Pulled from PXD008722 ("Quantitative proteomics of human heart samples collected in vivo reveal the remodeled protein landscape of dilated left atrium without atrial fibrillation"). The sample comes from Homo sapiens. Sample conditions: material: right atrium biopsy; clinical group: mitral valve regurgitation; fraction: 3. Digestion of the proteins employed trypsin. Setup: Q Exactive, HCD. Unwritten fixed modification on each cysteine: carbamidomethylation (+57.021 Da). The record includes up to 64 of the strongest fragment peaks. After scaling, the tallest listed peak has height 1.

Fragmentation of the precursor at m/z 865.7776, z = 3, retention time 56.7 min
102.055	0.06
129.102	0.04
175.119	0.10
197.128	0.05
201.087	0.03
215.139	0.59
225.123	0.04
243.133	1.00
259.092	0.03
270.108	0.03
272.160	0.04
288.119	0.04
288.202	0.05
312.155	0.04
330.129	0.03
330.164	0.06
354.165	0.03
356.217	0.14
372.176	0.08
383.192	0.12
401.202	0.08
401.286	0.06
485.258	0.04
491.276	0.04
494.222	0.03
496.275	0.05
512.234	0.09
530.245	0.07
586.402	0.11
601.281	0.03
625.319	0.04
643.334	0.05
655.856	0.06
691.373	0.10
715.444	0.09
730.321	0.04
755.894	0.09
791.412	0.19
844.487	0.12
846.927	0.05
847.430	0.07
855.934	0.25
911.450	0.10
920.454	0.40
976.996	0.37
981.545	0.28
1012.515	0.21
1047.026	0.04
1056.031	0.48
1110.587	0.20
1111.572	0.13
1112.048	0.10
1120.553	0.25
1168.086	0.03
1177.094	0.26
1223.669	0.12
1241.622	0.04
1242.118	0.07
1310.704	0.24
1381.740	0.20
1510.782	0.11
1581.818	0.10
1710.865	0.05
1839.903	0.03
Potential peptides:
* LELQ[+0.9840]SALEEAEASLEHEEGKILR (confidence 99%)
Calculated monoisotopic mass: 2594.3075 Da; Share of listed intensity explained: 92%; Bonds covered: 21 of 22; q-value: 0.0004; Source protein: Myosin-6 (MYH6, P13533); Residues: 1540-1562; Species: Homo sapiens; Precursor neutral mass: 2594.311 Da
Annotated peaks:
mz,ion
102.06,imm. E
175.12,y1
201.09,internal-EA
215.14,a2
225.12,b2-H2O
243.13,b2
259.09,internal-EE
270.11,internal-Q[+0.9840]SA-H2O
272.16,internal-SAL
288.12,internal-Q[+0.9840]SA
288.20,y2
312.16,internal-LQ[+0.9840]S-H2O
330.13,internal-EEA
330.16,internal-LQ[+0.9840]S
354.17,internal-ELQ[+0.9840]-H2O
356.22,b3
372.18,internal-ELQ[+0.9840]
401.20,internal-LQ[+0.9840]SA
401.29,y3
485.26,b4
491.28,y8++
586.40,y5
625.32,b6-H2O
643.33,b6
655.86,y11++
691.37,y12++
715.44,y6
755.89,y13++
791.41,y14++
844.49,y7
846.93,y15-H2O++
847.43,y15-H2O++ M+1
855.93,y15++
911.45,y16-H2O++
920.45,y16++
977.00,y17++
981.55,y8
1012.52,y18++
1047.03,y19-H2O++
1056.03,y19++
1110.59,y9
1112.05,y20-NH3++
1120.55,y20++
1168.09,y21-H2O++
1177.09,y21++
1223.67,y10
1241.62,y22++
1242.12,y22++ M+1
1310.70,y11
1381.74,y12
1510.78,y13
1581.82,y14
1710.87,y15
1839.90,y16